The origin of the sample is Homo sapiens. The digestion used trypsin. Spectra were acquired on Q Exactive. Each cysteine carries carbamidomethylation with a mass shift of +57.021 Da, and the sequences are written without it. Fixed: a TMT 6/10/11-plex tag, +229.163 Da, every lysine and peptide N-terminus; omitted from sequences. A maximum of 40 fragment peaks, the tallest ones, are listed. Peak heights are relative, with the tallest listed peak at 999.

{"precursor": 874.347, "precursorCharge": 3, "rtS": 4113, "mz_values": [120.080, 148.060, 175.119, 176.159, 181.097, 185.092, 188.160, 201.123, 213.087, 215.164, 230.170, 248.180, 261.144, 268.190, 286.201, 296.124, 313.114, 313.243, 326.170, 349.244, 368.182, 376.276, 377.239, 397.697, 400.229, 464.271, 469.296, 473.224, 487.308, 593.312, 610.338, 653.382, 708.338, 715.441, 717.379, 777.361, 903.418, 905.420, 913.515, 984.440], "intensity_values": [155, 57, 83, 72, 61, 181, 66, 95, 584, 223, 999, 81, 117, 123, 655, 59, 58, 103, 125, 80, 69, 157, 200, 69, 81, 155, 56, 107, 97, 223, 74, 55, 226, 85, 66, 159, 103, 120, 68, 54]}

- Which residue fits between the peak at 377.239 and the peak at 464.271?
  Observed 87.032, residue mass 87.032, matched to serine (S).

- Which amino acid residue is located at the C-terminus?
  Glutamate [E].

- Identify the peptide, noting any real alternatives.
  1. FSEDS[Phospho]QDS[Phospho]DDEKM[Oxidation]PDLE	99%

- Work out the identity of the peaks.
  120.080 = imm. F, 148.060 = y1, 230.170 = cleaved tag, 261.144 = y2, 326.170 = internal PDL, 349.244 = a1, 377.239 = b1, 464.271 = b2, 473.224 = y4, 593.312 = b3, 708.338 = b4, 717.379 = internal KM[Oxidation]PD, 777.361 = b5-H3PO4, 905.420 = b6-H3PO4, 913.515 = y6-CH4SO

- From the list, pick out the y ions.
  y1, y2 and y4.

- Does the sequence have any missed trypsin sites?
  It contains 1, located after K12.

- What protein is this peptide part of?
  Isoform 4 of Prostaglandin E synthase 3 (PTGES3, Q15185-4), residues 123 to 139.

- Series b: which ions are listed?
  b1, b2, b3 and b4.